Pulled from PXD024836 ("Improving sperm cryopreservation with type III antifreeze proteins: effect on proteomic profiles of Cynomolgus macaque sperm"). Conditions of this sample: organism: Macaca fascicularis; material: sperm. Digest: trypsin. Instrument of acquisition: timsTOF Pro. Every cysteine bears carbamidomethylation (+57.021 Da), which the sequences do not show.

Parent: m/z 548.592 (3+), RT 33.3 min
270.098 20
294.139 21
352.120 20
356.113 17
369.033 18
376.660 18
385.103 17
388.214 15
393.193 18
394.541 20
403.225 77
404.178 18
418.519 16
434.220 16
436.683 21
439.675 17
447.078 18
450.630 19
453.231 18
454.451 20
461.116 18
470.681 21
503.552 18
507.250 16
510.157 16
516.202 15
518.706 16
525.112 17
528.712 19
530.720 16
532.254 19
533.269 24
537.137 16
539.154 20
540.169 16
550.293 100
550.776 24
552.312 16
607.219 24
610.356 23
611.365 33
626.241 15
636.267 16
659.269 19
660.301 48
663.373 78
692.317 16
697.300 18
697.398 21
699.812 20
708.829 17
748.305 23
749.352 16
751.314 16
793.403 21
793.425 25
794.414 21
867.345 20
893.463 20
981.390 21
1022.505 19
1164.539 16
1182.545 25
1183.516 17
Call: NLPHCETEIFEVR
Certainty: confident, 99%
Intensity explained: 33%
Backbone bonds with an ion: 8 of 12
Measured neutral mass: 1642.754 Da
Order not fixed by the main ion series: N1-L2, T7-E8, E11-R13
Fragment annotation: 550.293 = y4 | 663.373 = y5 | 403.225 = y3 | 660.301 = y10^2 | 1182.545 = y9 | 533.269 = y4-17 | 981.390 = b8 | 893.463 = y7 | 699.812 = y11-18^2 | 1022.505 = y8 | 708.829 = y11^2 | 751.314 = b6 | 1164.539 = y9-18